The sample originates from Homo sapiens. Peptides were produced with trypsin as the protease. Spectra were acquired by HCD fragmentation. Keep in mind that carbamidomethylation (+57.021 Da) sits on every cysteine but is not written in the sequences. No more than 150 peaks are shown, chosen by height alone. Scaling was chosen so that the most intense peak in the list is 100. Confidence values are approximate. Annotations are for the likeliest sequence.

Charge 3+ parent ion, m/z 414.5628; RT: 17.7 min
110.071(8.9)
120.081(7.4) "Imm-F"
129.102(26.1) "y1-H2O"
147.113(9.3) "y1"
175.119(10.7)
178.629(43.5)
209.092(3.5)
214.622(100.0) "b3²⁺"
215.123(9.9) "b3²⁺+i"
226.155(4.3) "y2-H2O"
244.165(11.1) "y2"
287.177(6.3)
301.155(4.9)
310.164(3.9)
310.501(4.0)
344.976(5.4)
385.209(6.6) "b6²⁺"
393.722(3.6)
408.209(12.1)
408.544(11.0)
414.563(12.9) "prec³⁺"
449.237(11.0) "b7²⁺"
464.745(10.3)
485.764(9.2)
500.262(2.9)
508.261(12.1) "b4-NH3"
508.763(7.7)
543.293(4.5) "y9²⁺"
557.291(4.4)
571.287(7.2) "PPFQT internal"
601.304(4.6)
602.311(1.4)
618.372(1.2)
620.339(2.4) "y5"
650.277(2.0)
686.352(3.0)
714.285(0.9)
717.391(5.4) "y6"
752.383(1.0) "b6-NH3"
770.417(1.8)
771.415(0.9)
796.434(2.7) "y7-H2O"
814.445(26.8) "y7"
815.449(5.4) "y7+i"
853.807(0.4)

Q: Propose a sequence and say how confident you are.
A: RRDPPFQTPK
Estimated confidence: near certain
Alternatives: none found

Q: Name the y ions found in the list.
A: y1, y2, y5, y6, y7 and y9.

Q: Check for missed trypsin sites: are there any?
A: missed=2; after R1 and R2.

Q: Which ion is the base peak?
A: m/z 214.622 represents b3²⁺, namely the first 3 residues (RRD), charge 2+.